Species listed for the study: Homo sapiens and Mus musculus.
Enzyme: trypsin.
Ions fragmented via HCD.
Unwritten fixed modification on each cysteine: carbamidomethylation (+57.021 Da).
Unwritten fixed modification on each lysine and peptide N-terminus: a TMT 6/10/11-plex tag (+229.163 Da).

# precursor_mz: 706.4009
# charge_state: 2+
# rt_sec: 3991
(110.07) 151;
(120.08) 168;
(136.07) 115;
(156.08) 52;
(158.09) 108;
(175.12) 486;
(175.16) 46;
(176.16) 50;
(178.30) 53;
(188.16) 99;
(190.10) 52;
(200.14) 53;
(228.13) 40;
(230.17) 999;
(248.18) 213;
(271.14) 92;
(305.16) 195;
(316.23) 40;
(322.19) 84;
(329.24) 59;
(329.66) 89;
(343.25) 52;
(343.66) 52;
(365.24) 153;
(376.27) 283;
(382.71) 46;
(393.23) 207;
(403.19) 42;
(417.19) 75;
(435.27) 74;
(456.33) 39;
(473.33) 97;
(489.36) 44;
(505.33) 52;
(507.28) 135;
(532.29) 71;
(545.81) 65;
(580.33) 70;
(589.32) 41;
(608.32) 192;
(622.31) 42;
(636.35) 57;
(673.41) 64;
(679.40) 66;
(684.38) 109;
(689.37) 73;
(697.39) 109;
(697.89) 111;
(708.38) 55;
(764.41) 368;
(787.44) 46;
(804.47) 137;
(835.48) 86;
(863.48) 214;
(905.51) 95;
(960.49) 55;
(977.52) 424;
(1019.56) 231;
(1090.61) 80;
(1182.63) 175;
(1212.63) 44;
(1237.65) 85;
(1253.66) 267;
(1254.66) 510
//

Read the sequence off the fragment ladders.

The precursor, m/z 706.4009 with charge state 2+, has neutral mass 1410.787 Da.

y fragments, read from the C-terminus, starting with one water and one proton (19.018):
y1 175.12: +156.10 = R
y2 322.19: +147.07 = F
y3 435.27: +113.08 = L/I
y(n) 804.47: +369.20 = an unresolved gap
y(n) 905.51: +101.04 = T
y(n) 1019.56: +114.05 = N
From the last y ion up to MH+: 392.23 = Y with the terminal +229.16

Starting from a proton (1.007), the b series reads from the N-terminus:
b1 393.23: +392.22 = Y with the terminal +229.16
b2 507.28: +114.05 = N
b3 608.32: +101.04 = T
b(n) 764.41: +156.09 = a gap that could be R, or G + V
b(n) 863.48: +99.07 = V
b(n) 977.52: +114.04 = N
b(n) 1090.61: +113.09 = L/I
Last b ion to MH+ minus water: 303.17 = a gap that could be F + R

Reading, N- to C-terminus: YNT<gap 156.09>VNLFR (unresolved stretches are given as masses). Mass does not tell L from I, so L stands for either.

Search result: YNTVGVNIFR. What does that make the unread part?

- VG: calculated 156.090, observed 156.09
Calculated mass 1410.782 Da; observed 1410.787 Da.

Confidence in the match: 0.99
Fragment assignments: 120.08 F immonium; 136.07 Y immonium; 158.09 y1-NH3; 175.12 y1; 200.14 internal-NI-CO; 228.13 internal-NI; 230.17 whole tag; 271.14 internal-GVN; 305.16 y2-NH3; 322.19 y2; 365.24 a1; 393.23 b1; 435.27 y3; 507.28 b2; 532.29 y4-NH3; 580.33 a3; 608.32 b3; 689.37 b4-H2O; 697.39 prec-H2O++; 697.89 prec-NH3++; 764.41 b5; 787.44 y7-NH3; 804.47 y7; 863.48 b6; 905.51 y8; 960.49 b7-NH3; 977.52 b7; 1019.56 y9; 1090.61 b8